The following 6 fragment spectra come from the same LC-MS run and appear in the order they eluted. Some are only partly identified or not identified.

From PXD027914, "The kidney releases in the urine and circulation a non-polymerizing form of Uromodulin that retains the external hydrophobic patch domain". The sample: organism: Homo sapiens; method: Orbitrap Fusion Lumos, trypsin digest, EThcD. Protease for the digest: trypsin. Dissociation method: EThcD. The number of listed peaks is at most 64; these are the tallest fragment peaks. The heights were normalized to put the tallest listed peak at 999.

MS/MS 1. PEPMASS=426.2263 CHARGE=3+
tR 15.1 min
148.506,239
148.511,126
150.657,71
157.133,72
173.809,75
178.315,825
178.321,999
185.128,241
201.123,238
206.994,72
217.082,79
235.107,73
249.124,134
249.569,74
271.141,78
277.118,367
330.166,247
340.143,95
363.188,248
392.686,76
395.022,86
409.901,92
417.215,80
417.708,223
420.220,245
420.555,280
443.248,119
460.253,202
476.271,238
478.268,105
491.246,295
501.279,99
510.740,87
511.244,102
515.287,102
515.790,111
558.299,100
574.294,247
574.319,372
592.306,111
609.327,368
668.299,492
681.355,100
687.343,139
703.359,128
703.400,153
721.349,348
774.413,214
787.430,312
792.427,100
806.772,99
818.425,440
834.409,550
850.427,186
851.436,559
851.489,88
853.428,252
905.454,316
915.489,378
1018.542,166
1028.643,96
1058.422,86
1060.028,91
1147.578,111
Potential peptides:
#1 HAHQLVDSLEK (90%)
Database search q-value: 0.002
Observed mass: 1275.657 Da
Interpreted peaks:
148.506,239 ?
148.511,126 ?
150.657,71 ?
157.133,72 ?
173.809,75 ?
178.315,825 ?
178.321,999 ?
185.128,241 ?
201.123,238 ?
206.994,72 ?
217.082,79 ?
235.107,73 ?
249.124,134 ?
249.569,74 ?
271.141,78 ?
277.118,367 ?
330.166,247 int SLE
340.143,95 ?
363.188,248 c3
392.686,76 b7-NH3++
395.022,86 ?
409.901,92 ?
417.215,80 ?
417.708,223 ?
420.220,245 precursor-H2O+++
420.555,280 precursor-H2O+++ M+1
443.248,119 ?
460.253,202 z4
476.271,238 y4
478.268,105 ?
491.246,295 c4
501.279,99 ?
510.740,87 ?
511.244,102 ?
515.287,102 ?
515.790,111 ?
558.299,100 ?
574.294,247 c10++
574.319,372 ?
592.306,111 ?
609.327,368 ?
668.299,492 ?
681.355,100 ?
687.343,139 ?
703.359,128 ?
703.400,153 c6
721.349,348 ?
774.413,214 ?
787.430,312 z7
792.427,100 ?
806.772,99 ?
818.425,440 c7
834.409,550 ?
850.427,186 ?
851.436,559 ?
851.489,88 ?
853.428,252 ?
905.454,316 c8
915.489,378 z8
1018.542,166 c9
1028.643,96 ?
1058.422,86 ?
1060.028,91 ?
1147.578,111 c10

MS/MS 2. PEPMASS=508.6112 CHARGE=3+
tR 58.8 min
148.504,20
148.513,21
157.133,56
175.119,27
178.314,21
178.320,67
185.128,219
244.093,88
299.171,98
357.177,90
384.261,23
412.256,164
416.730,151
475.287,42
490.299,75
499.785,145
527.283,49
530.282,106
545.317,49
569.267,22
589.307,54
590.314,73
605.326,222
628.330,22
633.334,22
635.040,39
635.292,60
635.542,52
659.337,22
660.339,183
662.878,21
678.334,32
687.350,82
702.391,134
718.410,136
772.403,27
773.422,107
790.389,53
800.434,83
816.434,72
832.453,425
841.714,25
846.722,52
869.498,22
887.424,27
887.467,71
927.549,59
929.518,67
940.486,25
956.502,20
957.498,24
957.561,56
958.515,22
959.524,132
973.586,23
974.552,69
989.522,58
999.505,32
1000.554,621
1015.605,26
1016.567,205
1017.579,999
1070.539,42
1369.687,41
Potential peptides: no peptide assigned
Observed mass: 1522.812 Da

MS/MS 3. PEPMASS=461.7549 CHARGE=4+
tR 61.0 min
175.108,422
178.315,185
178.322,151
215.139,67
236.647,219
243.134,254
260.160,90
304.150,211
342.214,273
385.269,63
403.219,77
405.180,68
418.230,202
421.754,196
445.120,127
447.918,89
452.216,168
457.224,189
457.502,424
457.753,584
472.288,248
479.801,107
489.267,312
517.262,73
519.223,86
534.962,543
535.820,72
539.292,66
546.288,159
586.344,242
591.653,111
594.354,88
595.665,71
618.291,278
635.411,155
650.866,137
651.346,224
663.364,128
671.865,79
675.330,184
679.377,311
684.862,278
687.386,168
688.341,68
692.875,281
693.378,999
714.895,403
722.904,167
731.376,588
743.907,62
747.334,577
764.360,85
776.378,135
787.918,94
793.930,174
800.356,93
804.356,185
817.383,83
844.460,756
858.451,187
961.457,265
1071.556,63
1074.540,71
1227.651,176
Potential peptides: unknown
Observed mass: 1842.990 Da

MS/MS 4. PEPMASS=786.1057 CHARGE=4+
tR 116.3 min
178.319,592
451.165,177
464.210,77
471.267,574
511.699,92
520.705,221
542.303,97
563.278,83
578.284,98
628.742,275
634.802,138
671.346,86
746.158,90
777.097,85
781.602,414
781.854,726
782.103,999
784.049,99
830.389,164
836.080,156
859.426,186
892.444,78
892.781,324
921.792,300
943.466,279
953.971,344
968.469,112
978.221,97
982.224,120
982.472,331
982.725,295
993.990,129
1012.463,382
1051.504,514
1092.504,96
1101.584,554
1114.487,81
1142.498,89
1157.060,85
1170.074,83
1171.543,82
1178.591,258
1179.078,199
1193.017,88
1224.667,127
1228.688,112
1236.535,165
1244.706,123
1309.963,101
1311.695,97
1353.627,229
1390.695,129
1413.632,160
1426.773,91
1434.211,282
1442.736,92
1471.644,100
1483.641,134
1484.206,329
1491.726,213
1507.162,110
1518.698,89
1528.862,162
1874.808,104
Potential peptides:
#1 C[+57.0215]MQMAMSTVDTPIDYLNTHGTSTPVGDAK (35%)
#2 C[+57.0215]MQMAM[+15.9949]ATVDTPIDYLNTHGTSTPVGDAK (30%)
#3 C[+57.0215]MQM[+15.9949]AMATVDTPIDYLNTHGTSTPVGDAK (25%)
Observed mass: 3140.394 Da
Interpreted peaks (best match):
178.319,592 ?
451.165,177 ?
464.210,77 ?
471.267,574 ?
511.699,92 ?
520.705,221 ?
542.303,97 ?
563.278,83 ?
578.284,98 ?
628.742,275 ?
634.802,138 z13++
671.346,86 z7
746.158,90 ?
777.097,85 ?
781.602,414 precursor-H2O++++
781.854,726 precursor-NH3++++
782.103,999 precursor-NH3++++ M+1
784.049,99 ?
830.389,164 z16++
836.080,156 ?
859.426,186 z9
892.444,78 ?
892.781,324 ?
921.792,300 ?
943.466,279 y18++
953.971,344 ?
968.469,112 ?
978.221,97 ?
982.224,120 ?
982.472,331 ?
982.725,295 ?
993.990,129 y19++
1012.463,382 ?
1051.504,514 y20++
1092.504,96 ?
1101.584,554 ?
1114.487,81 ?
1142.498,89 c20++
1157.060,85 ?
1170.074,83 ?
1171.543,82 ?
1178.591,258 ?
1179.078,199 ?
1193.017,88 c21++
1224.667,127 ?
1228.688,112 ?
1236.535,165 c22++
1244.706,123 ?
1309.963,101 ?
1311.695,97 ?
1353.627,229 z26++
1390.695,129 ?
1413.632,160 c26++
1426.773,91 ?
1434.211,282 ?
1442.736,92 ?
1471.644,100 ?
1483.641,134 c13
1484.206,329 ?
1491.726,213 ?
1507.162,110 ?
1518.698,89 ?
1528.862,162 ?
1874.808,104 c16

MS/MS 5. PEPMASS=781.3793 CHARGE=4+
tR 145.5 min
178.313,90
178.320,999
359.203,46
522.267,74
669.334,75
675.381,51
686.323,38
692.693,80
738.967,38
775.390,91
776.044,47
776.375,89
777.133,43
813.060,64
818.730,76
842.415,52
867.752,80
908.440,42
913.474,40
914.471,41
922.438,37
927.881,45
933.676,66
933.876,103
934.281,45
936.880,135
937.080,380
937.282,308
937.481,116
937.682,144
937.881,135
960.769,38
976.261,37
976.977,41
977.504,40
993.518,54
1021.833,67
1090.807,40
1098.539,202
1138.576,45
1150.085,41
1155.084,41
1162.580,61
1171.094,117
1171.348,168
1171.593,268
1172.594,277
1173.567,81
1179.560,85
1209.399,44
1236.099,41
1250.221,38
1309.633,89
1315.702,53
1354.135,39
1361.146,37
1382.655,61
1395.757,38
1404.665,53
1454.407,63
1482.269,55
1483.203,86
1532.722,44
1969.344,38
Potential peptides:
#1 WLTHFPNDPSLDGPDRTLDYLFYSPR (65%)
Observed mass: 3121.488 Da
Interpreted peaks:
178.313,90 ?
178.320,999 ?
359.203,46 y3
522.267,74 y4
669.334,75 y5
675.381,51 ?
686.323,38 ?
692.693,80 ?
738.967,38 ?
775.390,91 ?
776.044,47 ?
776.375,89 ?
777.133,43 ?
813.060,64 ?
818.730,76 b21+++
842.415,52 z14++
867.752,80 b22+++
908.440,42 ?
913.474,40 c7
914.471,41 c7 M+1
922.438,37 ?
927.881,45 ?
933.676,66 ?
933.876,103 ?
934.281,45 ?
936.880,135 ?
937.080,380 ?
937.282,308 ?
937.481,116 ?
937.682,144 ?
937.881,135 ?
960.769,38 ?
976.261,37 ?
976.977,41 ?
977.504,40 ?
993.518,54 ?
1021.833,67 ?
1090.807,40 ?
1098.539,202 ?
1138.576,45 ?
1150.085,41 ?
1155.084,41 ?
1162.580,61 ?
1171.094,117 ?
1171.348,168 ?
1171.593,268 ?
1172.594,277 ?
1173.567,81 ?
1179.560,85 c20++
1209.399,44 ?
1236.099,41 c21++
1250.221,38 ?
1309.633,89 c22++
1315.702,53 ?
1354.135,39 ?
1361.146,37 ?
1382.655,61 b23++
1395.757,38 ?
1404.665,53 ?
1454.407,63 ?
1482.269,55 ?
1483.203,86 c25++
1532.722,44 ?
1969.344,38 ?

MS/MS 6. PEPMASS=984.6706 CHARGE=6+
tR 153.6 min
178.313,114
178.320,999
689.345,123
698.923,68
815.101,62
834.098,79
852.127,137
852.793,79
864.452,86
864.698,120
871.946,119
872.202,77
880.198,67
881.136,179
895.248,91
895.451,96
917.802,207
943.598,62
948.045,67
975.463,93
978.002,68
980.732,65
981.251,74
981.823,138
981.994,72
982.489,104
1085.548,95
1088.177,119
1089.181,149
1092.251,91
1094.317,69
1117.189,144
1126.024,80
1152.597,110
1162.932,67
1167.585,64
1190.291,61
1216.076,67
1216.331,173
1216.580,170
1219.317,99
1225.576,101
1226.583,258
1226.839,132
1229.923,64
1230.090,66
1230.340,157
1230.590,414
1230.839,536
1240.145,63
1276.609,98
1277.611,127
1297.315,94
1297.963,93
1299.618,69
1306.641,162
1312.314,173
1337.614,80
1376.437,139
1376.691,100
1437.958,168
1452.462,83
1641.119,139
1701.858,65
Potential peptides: no confident match
Observed mass: 5901.980 Da